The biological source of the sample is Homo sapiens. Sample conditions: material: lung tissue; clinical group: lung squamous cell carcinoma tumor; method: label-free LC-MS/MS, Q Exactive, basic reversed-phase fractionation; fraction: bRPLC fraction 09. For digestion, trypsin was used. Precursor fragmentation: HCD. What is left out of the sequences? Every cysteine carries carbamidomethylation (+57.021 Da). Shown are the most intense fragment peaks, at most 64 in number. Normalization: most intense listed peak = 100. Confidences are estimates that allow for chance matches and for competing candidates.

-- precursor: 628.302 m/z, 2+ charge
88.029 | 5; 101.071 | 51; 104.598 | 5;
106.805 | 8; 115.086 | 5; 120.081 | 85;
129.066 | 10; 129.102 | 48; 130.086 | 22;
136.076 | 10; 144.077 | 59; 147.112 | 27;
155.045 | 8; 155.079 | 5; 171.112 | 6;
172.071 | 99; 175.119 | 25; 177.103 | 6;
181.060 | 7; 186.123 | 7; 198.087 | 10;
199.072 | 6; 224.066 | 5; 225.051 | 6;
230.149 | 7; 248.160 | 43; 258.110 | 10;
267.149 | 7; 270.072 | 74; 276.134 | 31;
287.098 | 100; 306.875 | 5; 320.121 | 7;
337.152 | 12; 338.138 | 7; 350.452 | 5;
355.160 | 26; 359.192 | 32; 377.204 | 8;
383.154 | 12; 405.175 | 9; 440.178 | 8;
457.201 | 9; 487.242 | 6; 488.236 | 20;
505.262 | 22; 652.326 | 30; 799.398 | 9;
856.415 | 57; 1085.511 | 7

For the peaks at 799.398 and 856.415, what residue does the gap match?
That is a gap of 57.017, so it matches glycine (G) (residue mass 57.021).

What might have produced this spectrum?
(carb)-QDLGFFQETK
Assignment confidence: 99%

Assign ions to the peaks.
287.098 b2; 172.071 b1; 120.081 Imm-F; 270.072 b2-NH3; 144.077 a1; 856.415 y7; 101.071 Imm-Q; 129.102 y1-H2O; 248.160 y2; 359.192 y3-H2O; 276.134 internal FQ; 652.326 y5; 147.112 y1; 505.262 y4; 130.086 y1-NH3; 488.236 y4-NH3; 383.154 b3-NH3; 258.110 internal QE; 799.398 y6; 405.175 internal FQE; 457.201 b4; 377.204 y3; 440.178 b4-NH3; 230.149 y2-H2O; 171.112 internal LG

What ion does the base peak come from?
m/z 287.098 is labelled b2, which refers to the first 2 residues (QD), charge 1+.